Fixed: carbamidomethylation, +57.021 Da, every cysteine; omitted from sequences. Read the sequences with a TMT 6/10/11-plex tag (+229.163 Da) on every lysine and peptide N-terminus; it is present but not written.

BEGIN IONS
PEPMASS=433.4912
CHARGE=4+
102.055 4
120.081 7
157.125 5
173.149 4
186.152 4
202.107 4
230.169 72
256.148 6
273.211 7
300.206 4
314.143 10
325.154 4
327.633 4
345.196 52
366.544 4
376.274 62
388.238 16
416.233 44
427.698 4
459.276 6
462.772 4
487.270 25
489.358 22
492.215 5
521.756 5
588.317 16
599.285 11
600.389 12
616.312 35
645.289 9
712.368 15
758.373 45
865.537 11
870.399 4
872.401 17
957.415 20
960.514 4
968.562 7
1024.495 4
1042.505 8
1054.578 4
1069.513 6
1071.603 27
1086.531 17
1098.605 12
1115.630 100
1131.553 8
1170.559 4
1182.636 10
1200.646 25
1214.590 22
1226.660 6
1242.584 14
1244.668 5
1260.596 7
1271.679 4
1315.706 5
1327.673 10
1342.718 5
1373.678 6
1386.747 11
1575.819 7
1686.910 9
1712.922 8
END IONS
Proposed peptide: unknown
Neutral mass: 1729.936 Da

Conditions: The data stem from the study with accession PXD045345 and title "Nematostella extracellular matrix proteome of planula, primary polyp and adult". The sample material stems from Nematostella vectensis. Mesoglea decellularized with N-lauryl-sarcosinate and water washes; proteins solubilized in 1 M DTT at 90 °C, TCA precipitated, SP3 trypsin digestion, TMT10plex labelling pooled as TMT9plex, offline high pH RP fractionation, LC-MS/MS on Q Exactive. Proteins were cut into peptides with trypsin. Data were collected on Q Exactive.